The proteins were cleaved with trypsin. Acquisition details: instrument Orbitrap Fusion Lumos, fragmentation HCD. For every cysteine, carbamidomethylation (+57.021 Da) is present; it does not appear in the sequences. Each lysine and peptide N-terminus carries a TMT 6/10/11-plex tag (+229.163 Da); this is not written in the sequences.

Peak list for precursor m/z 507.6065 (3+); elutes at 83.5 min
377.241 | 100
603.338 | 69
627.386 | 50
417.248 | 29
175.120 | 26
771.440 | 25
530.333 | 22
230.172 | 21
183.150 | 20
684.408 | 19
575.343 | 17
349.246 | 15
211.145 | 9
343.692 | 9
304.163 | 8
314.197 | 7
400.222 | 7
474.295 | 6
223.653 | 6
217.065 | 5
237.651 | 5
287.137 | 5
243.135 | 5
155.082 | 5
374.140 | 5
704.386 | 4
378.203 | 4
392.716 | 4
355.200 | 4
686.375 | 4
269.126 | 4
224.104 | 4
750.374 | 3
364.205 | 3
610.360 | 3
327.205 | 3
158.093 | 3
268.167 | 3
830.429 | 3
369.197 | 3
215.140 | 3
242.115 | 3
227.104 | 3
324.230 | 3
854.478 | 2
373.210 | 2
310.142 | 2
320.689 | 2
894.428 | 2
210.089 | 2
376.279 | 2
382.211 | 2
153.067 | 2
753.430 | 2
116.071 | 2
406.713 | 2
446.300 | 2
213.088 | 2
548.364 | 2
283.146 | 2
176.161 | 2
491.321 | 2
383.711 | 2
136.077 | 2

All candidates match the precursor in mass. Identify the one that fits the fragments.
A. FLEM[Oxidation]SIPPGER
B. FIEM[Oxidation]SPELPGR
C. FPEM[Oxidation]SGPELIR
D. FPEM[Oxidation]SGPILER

The answer is D. How many b and y ions match? 4 for A, 3 for B, 11 for C and 13 for D.

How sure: 0.99
What each peak is: 155.082 is int(GP); 158.093 is y1-NH3; 175.120 is y1; 183.150 is int(PI-CO); 211.145 is int(PI); 215.140 is int(LE-CO); 224.104 is int(SGP-H2O); 227.104 is int(PE); 230.172 is cleaved tag; 242.115 is int(SGP); 243.135 is int(LE); 268.167 is int(GPI); 287.137 is y2-NH3; 304.163 is y2; 314.197 is y5²⁺; 324.230 is int(PIL); 349.246 is a1; 355.200 is int(SGPI); 374.140 is int(PEM[Oxidation]); 377.241 is b1; 400.222 is y3-NH3; 417.248 is y3; 446.300 is a2; 474.295 is b2; 530.333 is y4; 575.343 is a3; 603.338 is b3; 610.360 is y5-NH3; 627.386 is y5; 684.408 is y6; 686.375 is b4-CH4SO; 750.374 is b4; 753.430 is y7-H2O; 771.440 is y7; 830.429 is b6-CH4SO; 854.478 is y8-CH4SO; 894.428 is b6